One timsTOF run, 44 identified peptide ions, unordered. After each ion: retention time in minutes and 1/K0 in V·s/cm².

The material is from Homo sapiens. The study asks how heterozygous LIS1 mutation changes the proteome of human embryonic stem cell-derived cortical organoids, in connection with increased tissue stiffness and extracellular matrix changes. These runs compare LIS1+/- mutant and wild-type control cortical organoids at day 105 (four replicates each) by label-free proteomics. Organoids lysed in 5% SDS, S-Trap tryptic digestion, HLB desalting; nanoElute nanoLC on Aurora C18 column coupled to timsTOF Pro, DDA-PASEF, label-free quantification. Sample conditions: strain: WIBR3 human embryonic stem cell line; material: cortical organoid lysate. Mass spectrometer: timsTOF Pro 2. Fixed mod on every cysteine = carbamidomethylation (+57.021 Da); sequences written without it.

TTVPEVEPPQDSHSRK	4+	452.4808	17.3	0.751
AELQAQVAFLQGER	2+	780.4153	53.6	0.979
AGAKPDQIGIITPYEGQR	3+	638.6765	42.6	0.843
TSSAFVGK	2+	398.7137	8.1	0.710
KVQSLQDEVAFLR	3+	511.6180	51.6	0.760
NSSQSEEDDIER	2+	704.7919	10.1	0.910
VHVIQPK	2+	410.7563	7.3	0.778
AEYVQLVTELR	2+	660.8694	57.0	0.930
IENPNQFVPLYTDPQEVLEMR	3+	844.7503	81.8	0.928
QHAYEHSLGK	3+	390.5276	3.9	0.673
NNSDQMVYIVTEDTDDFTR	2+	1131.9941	66.3	1.149
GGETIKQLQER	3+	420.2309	13.1	0.697
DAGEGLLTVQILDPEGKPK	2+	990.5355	64.4	1.242
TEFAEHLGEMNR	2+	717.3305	29.8	0.944
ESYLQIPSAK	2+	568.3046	41.2	0.856
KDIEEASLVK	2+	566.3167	18.9	0.864
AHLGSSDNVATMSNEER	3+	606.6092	19.8	0.797
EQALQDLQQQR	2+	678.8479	24.9	0.919
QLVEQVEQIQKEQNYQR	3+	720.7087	40.4	0.891
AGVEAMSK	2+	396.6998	7.0	0.690
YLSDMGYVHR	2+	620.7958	28.5	0.897
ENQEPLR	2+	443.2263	6.6	0.757
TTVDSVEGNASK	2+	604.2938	11.4	0.863
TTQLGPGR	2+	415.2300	7.2	0.738
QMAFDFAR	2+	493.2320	44.3	0.825
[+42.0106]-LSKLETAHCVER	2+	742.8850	49.4	0.979
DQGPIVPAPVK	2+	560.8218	36.2	0.825
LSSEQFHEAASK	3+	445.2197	13.1	0.719
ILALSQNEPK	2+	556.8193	28.5	0.872
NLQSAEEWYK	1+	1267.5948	37.5	1.529
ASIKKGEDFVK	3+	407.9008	10.9	0.741
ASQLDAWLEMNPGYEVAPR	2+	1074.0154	73.0	1.139
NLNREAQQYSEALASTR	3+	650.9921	40.8	0.891
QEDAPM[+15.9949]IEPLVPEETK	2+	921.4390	50.2	1.046
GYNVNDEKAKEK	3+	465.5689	3.7	0.718
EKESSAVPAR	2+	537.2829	3.6	0.818
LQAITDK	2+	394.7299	6.6	0.711
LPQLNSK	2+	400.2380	15.7	0.715
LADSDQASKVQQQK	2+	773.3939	8.2	1.046
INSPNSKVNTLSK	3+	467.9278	12.4	0.740
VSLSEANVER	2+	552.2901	24.5	0.832
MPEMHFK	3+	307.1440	22.4	0.655
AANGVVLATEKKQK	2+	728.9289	7.1	1.012
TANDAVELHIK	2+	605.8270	23.9	0.907